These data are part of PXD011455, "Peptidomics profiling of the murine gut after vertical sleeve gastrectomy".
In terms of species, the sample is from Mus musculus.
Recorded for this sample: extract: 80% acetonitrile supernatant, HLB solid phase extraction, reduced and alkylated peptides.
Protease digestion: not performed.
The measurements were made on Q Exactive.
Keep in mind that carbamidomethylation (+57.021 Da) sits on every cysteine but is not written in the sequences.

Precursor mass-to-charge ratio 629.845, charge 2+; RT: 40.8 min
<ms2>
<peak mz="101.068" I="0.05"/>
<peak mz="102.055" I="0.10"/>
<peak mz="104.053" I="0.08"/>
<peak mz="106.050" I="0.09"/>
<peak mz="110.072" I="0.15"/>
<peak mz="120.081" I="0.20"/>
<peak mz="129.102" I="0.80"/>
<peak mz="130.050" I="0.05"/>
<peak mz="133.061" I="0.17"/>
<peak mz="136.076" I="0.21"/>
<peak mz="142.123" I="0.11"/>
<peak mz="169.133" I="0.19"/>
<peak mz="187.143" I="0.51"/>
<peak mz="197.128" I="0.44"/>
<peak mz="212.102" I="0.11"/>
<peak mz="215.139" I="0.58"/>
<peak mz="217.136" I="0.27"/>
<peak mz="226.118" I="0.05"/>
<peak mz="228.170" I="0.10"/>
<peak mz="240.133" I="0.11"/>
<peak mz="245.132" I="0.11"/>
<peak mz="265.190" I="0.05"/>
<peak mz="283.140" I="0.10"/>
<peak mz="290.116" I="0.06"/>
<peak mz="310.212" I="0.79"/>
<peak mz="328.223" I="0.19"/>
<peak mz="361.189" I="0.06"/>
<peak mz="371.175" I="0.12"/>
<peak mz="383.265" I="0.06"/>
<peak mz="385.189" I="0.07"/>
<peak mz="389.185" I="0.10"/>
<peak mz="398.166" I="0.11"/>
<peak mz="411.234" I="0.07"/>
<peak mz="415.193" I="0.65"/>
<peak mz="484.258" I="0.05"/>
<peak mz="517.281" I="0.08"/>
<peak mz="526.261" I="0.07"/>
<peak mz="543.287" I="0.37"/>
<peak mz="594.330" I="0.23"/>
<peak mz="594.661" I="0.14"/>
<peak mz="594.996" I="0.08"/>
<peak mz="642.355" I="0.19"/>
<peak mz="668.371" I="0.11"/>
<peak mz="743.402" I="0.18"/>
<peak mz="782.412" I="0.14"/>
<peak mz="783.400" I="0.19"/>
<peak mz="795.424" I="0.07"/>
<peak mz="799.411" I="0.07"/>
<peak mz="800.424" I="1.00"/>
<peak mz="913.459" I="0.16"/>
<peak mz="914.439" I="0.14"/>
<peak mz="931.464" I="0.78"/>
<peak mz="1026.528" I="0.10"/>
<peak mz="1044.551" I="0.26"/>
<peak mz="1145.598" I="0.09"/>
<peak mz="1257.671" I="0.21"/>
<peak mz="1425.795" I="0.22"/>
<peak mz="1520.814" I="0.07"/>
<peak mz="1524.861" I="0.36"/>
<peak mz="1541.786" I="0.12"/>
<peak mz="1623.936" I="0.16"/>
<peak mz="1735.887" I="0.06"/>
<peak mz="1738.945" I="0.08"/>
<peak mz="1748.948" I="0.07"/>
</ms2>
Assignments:
133.061 y1
415.193 y4
543.287 y5
642.355 y6
743.402 y7
800.424 y8
931.464 y9
1044.551 y10
1145.598 y11
215.139 b2
328.223 b3
398.166 y4-NH3
526.261 y5-NH3
782.412 y8-H2O
783.400 y8-NH3
913.459 y9-H2O
914.439 y9-NH3
197.128 b2-H2O
310.212 b3-H2O
187.143 a2
212.102 internal-PN
217.136 internal-IM-CO
228.170 internal-VK
245.132 internal-IM
283.140 internal-PNA
290.116 internal-MGT
389.185 internal-MGTV
411.234 internal-KPNA
104.053 immonium M
Peptide: ITIMGTVKPNAN - 0.99
PTMs: none
Calculated mass: 1257.6751 Da
Intensity explained: 63%
Bond coverage: 9 of 11
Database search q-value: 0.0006
Source protein: Galectin-3 (Lgals3, P16110)
Location: 146-157
Neutral mass: 1257.675 Da